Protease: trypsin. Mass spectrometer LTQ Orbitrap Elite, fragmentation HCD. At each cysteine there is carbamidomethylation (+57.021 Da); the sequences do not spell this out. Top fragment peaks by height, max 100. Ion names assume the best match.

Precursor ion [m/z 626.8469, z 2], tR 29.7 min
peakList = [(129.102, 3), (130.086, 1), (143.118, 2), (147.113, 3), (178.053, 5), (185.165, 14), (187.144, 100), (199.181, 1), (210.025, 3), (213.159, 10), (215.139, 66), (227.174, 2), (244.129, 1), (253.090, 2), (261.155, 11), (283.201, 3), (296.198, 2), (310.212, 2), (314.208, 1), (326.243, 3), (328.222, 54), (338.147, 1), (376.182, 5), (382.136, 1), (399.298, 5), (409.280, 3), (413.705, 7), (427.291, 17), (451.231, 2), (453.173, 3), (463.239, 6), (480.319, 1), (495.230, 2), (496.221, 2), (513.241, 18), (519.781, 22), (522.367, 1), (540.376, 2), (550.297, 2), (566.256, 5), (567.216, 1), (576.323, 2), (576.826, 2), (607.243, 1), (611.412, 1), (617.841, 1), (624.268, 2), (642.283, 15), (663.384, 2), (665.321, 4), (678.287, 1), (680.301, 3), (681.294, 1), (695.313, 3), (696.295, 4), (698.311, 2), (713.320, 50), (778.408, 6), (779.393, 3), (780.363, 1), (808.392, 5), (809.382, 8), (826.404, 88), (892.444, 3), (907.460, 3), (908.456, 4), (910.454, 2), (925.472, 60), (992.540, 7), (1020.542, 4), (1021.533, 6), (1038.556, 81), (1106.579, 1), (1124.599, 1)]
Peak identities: y1-H2O+ at 129.102, y1-NH3+ at 130.086, y1+ at 147.113, internal LV-CO at 185.165, a2+ at 187.144, internal IL-CO at 199.181, internal LV at 213.159, b2+ at 215.139, internal IL at 227.174, y2-NH3+ at 244.129, internal HD at 253.090, y2+ at 261.155, b3-H2O+ at 310.212, internal ILV at 326.243, b3+ at 328.222, internal AEH at 338.147, y3+ at 376.182, internal EHD at 382.136, a4+ at 399.298, b4-H2O+ at 409.280, y7++ at 413.705, b4+ at 427.291, internal IAEH at 451.231, internal AEHD at 453.173, y8++ at 463.239, y4-H2O+ at 495.230, y4+ at 513.241, y9++ at 519.781, b5-H2O+ at 522.367, b5+ at 540.376, y10++ at 576.323, y10++ 13C at 576.826, b6+ at 611.412, p-H2O++ at 617.841, y5-H2O+ at 624.268, y5+ at 642.283, y6-H2O+ at 695.313, y6-NH3+ at 696.295, y6+ at 713.320, y7-H2O+ at 808.392, y7-NH3+ at 809.382, y7+ at 826.404, y8-H2O+ at 907.460, y8+ at 925.472, b9+ at 992.540, y9-H2O+ at 1020.542, y9-NH3+ at 1021.533, y9+ at 1038.556, b10+ at 1106.579
Leading candidate: TILVIAEHDNK (99%)
Modifications: none
Theoretical neutral mass: 1251.6823 Da
Bond coverage: 10 of 10
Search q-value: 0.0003
Precursor neutral mass: 1251.679 Da
Stretches of unproven order: none